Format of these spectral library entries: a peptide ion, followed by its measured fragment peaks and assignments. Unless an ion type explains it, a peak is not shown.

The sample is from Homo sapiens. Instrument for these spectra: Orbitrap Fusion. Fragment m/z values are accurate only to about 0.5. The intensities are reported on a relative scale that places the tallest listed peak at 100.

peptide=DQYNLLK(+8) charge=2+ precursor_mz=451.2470
136.1	45	Imm-Y
137.1	100	y1-H2O
155.1	75	y1
216.1	7	a2
226.1	17	b2-H2O
227.0	31	b2-NH3
244.1	39	b2
250.1	16	y2-H2O
268.2	62	y2
381.3	26	y3
389.1	35	b3-H2O
478.3	19	y4-NH3
495.3	36	y4
496.3	10	y4 M+1
504.2	10	b4-NH3
658.4	42	y5
659.4	13	y5 M+1
769.4	15	y6-NH3
Confidence in the match: 99%

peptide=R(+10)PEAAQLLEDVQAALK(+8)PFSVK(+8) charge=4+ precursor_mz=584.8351
332.1	19	b6²⁺
341.2	22	y3
388.8	13	b7²⁺
393.2	12	b3
464.3	32	b4
507.3	14	a5
535.3	44	b5
536.3	13	b5 M+1
553.0	22	y10²⁺
567.4	13	b10²⁺ or y5-H2O
635.4	22	a6
659.9	23	y12²⁺
663.3	100	b6
664.2	39	b6 M+1
721.4	19	y6
724.6	41	y13²⁺
748.5	40	a7
776.5	62	b7
777.4	31	b7 M+1
781.1	22	y14²⁺
834.6	23	y7
905.5	29	y8
906.6	15	y8 M+1
976.6	36	y9
977.6	17	y9 M+1
1104.7	15	y10
Confidence in the match: 99%

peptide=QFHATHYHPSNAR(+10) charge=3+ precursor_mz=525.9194
136.0	9	Imm-Y
167.1	4	y1-H2O
185.1	9	y1
239.1	4	y2-NH3
248.1	11	a2
258.1	7	b2-H2O
277.6	13	y5²⁺
346.3	9	y6²⁺
370.2	6	y3
396.2	8	b3-NH3
434.3	12	b7-H2O²⁺ or y11³⁺
457.2	12	y4
467.2	6	b4-NH3
536.3	11	y5-H2O
537.4	5	y5-H2O M+1
546.9	5	y9²⁺
554.3	100	y5
555.3	22	y5 M+1
568.2	6	b5-NH3
582.2	14	y10²⁺
650.9	9	y11²⁺
691.3	21	y6
692.3	8	y6 M+1
704.3	5	b6-H2O
705.3	9	b6-NH3
854.3	11	y7
855.4	6	y7 M+1
867.4	4	b7-H2O
868.4	7	b7-NH3
991.4	5	y8
1092.5	4	y9
Confidence in the match: 99%

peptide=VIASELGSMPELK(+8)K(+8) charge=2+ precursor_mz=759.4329
137.1	100	y1-H2O
155.1	64	y1
185.2	96	a2
213.2	55	b2
284.2	34	b3
404.3	12	y3
630.4	42	y5
631.3	12	y5 M+1
653.4	15	y12²⁺ or b7-NH3
750.3	13	precursor-H2O²⁺
761.6	11	y6
848.5	12	y7
905.5	66	y8
906.5	15	y8 M+1
1018.6	43	y9
1019.5	15	y9 M+1
1086.6	11	a11
1147.6	13	y10
1234.7	25	y11
1235.7	12	y11 M+1
1305.7	44	y12
1306.7	34	y12 M+1
Confidence in the match: 99%

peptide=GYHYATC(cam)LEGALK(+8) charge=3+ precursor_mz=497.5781
136.1	81	Imm-Y
137.1	100	y1-H2O
155.1	78	y1
268.2	53	y2
338.3	22	b6-H2O²⁺
339.3	16	y3
358.2	73	b3
396.3	81	y4
397.2	17	y4 M+1
427.2	16	b7²⁺
484.2	15	b8²⁺
521.3	41	b4
525.3	92	y5
526.3	30	y5 M+1
564.3	16	a5
592.3	36	b5
593.2	16	b5 M+1
638.4	48	y6
639.4	18	y6 M+1
693.3	29	b6
798.4	36	y7
799.5	16	y7 M+1
853.3	18	b7
Confidence in the match: 99%